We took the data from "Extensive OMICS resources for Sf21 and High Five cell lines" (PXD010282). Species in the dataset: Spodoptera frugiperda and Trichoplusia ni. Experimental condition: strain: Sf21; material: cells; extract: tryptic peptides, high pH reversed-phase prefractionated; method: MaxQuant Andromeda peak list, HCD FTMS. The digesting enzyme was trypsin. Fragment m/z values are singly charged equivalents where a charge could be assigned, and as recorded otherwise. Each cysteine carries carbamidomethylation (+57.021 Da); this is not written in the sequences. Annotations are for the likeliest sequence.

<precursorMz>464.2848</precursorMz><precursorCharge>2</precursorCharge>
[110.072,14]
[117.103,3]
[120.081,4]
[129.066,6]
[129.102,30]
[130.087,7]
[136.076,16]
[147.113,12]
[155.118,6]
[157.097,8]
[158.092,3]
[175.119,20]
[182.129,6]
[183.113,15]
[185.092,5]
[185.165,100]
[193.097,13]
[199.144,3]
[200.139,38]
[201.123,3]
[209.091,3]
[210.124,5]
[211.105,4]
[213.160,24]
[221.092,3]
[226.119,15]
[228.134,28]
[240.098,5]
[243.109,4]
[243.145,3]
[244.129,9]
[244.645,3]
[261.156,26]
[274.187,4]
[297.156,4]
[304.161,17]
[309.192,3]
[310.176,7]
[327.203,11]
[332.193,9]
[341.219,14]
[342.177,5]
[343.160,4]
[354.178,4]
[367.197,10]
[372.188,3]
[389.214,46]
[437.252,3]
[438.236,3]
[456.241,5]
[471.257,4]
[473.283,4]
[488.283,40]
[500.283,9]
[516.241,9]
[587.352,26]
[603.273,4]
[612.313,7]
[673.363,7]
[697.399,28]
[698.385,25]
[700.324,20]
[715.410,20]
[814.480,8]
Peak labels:
  185.165 a(2)
  389.214 y(4)
  488.283 y(5)
  200.139 internal VQ-CO
  129.102 y(1)-H2O
  228.134 internal VQ
  261.156 y(2)
  587.352 y(6)
  698.385 y(7)-NH3
  213.160 b(2)
  715.410 y(7)
  341.219 b(3)
  147.113 y(1)
  327.203 internal VQV
  244.129 y(2)-NH3
  332.193 y(3)
  157.097 internal VG
  814.480 y(8)
  130.087 y(1)-NH3
  129.066 internal GA
  342.177 internal VGAN
  243.109 internal GAN
  471.257 y(5)-NH3
  243.145 y(2)-H2O
  372.188 y(4)-NH3
  244.645 y(5)++
  199.144 internal VV
Matches: {"IVQVVGANK": 0.99}
PTMs: none
Elemental formula: C41H74N12O12
Calculated monoisotopic mass: 926.5549 Da
Intensity explained: 63%
Bond coverage: 8 of 8
Protein match: Phosphorylated adapter RNA export protein (LOC118266019, A0A2H1VB50)
Residues: 227-235
Protein's organism: Spodoptera frugiperda
Measured neutral mass: 926.555 Da
Residues the ladder does not order: none